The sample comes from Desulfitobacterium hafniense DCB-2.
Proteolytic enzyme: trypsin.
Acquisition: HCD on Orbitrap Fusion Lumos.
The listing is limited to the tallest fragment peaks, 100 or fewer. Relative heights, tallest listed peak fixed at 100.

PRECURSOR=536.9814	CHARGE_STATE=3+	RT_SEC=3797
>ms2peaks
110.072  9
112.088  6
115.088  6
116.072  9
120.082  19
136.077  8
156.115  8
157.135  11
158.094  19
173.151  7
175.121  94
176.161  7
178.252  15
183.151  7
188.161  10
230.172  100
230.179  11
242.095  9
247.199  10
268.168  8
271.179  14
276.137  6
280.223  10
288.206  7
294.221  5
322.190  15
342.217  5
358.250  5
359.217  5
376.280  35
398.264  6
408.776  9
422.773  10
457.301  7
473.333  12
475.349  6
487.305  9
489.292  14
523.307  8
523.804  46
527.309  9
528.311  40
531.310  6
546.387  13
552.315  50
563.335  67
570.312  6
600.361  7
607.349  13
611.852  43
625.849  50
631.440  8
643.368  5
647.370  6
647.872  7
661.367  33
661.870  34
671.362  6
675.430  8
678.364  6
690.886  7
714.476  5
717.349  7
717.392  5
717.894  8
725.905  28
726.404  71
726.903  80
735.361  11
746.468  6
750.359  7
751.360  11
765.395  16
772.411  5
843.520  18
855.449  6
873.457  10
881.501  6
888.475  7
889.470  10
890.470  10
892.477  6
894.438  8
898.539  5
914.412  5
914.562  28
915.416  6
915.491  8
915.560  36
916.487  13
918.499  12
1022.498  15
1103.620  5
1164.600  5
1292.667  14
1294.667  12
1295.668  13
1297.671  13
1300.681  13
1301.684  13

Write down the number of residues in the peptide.
It contains 10 residues.

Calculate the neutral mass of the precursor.
Mass (neutral) 1607.922 Da, computed as (m/z − 1.00728) × 3.

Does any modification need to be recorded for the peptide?
Yes, as follows: a TMT 6/10/11-plex tag on the N-terminus and a TMT 6/10/11-plex tag on K1.

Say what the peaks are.
  112.088 immonium R-NH3
  120.082 immonium F
  158.094 y1-NH3
  175.121 y1
  230.172 cleaved tag
  271.179 y2-NH3
  276.137 internal GFA
  288.206 y2
  294.221 b1 2+
  342.217 y3-NH3
  358.250 b2 2+
  422.773 b3 2+
  489.292 y4-NH3
  523.804 b5 2+
  531.310 parent-NH3 3+
  552.315 b6 2+
  563.335 y5
  625.849 b7 2+
  661.367 b8 2+
  661.870 b8 2+ isotope
  678.364 y6
  765.395 y7
  894.438 y8
  1022.498 y9
  1103.620 b6

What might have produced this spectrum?
(tmt)-K(tmt)QESDGFAIR [confident]

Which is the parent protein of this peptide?
Carbamoyl phosphate synthase large chain (carB, B8FT10), residues 1021 to 1030.